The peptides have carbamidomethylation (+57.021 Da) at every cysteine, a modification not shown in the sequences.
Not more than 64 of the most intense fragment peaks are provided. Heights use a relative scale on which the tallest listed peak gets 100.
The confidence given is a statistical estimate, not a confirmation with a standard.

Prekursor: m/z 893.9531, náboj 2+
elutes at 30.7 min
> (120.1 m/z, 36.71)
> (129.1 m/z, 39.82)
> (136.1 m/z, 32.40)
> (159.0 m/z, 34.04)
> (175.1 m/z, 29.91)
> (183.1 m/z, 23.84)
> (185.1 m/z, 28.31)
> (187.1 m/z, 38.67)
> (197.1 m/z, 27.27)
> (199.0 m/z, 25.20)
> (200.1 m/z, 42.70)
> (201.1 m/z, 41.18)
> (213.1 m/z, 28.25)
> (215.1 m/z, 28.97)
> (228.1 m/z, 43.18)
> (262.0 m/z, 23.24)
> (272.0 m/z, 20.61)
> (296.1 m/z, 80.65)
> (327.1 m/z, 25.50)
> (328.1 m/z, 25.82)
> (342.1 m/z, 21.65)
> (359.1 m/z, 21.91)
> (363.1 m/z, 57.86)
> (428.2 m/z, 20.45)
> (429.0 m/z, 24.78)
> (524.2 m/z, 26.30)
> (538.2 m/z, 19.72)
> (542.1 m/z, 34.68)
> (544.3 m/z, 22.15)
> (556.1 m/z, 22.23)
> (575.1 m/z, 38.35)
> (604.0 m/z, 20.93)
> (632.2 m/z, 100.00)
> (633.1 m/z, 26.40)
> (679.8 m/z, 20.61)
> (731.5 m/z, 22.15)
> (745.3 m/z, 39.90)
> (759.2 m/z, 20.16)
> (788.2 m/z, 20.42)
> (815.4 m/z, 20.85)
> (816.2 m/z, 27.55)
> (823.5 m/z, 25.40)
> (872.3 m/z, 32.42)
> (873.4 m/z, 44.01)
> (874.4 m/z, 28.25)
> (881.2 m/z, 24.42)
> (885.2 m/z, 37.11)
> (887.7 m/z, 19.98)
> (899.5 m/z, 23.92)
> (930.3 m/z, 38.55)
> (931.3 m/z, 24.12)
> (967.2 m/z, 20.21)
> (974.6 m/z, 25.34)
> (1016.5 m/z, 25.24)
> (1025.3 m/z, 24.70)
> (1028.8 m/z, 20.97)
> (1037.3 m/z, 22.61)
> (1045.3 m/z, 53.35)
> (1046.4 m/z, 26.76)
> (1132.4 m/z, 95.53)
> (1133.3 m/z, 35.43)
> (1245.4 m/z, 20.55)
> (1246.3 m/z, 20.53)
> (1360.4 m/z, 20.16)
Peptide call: LTVLDLSDNALGPN(deam)GMR (confidence 98%)
Theoretical neutral mass: 1785.8931 Da
Mass error: -0.8 ppm
Bond coverage: 12 of 16
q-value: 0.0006
Precursor neutral mass: 1785.892 Da
Stretches of unproven order: L1-T2, V3-L4, P13-N14, G15-M16
Annotation: 175.1 -> y1; 187.1 -> a2; 197.1 -> b2-H2O; 215.1 -> b2; 296.1 -> b3-H2O; 363.1 -> y3; 524.2 -> b5-H2O; 542.1 -> b5; 575.1 -> y5; 632.2 -> y6; 633.1 -> y6+i; 745.3 -> y7; 816.2 -> y8; 885.2 -> prec-H2O²⁺; 930.3 -> y9; 931.3 -> y9+i; 1025.3 -> b10-NH3; 1045.3 -> y10; 1046.4 -> y10+i; 1132.4 -> y11; 1133.3 -> y11+i; 1245.4 -> y12; 1360.4 -> y13

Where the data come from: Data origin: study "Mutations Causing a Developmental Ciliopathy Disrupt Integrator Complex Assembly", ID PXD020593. Species in the dataset: Drosophila melanogaster and Homo sapiens. Sample conditions: strain: S2. Peptides were produced with trypsin as the protease. Instrument = Orbitrap Fusion. Expect fragment mass errors of up to 0.5 m/z.